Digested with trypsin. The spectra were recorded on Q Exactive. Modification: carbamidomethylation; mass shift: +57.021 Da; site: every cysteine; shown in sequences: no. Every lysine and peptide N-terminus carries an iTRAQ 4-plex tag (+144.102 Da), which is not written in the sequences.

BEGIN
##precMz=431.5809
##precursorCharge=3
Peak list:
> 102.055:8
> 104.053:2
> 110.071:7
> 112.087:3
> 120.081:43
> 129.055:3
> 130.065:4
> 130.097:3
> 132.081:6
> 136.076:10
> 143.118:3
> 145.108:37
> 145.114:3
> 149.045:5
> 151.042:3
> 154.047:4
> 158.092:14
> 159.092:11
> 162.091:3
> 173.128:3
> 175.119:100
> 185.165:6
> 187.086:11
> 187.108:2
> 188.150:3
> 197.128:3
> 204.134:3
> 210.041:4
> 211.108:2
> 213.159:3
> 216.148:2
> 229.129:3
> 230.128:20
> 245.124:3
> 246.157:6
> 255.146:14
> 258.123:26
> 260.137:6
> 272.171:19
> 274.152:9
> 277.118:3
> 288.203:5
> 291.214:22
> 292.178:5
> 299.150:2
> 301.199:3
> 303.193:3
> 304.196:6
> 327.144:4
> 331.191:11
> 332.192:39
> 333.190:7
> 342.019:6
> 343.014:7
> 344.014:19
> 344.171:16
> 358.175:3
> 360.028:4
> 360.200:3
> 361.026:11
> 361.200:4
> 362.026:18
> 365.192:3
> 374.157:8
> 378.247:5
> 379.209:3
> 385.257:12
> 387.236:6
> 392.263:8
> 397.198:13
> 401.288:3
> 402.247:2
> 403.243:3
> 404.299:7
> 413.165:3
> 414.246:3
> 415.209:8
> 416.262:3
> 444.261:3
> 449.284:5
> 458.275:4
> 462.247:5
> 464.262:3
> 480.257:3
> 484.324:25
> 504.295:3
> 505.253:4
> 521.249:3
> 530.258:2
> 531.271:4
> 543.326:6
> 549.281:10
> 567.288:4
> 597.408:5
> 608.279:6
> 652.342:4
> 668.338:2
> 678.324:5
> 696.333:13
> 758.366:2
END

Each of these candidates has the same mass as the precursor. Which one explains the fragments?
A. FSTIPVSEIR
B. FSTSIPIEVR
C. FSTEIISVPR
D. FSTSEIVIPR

D fits best.

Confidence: 99%
Labelled peaks: 175.119 = y1; 120.081 = Imm-F; 145.108 = cleaved tag; 484.324 = y4; 272.171 = y2; 255.146 = y2-NH3; 158.092 = y1-NH3; 696.333 = b5; 385.257 = y3; 549.281 = b4-H2O; 102.055 = Imm-E; 678.324 = b5-H2O; 597.408 = y5; 462.247 = b3-H2O; 292.178 = b1; 361.200 = b2-H2O; 567.288 = b4; 379.209 = b2; 112.087 = Imm-R-NH3; 480.257 = b3; 668.338 = a5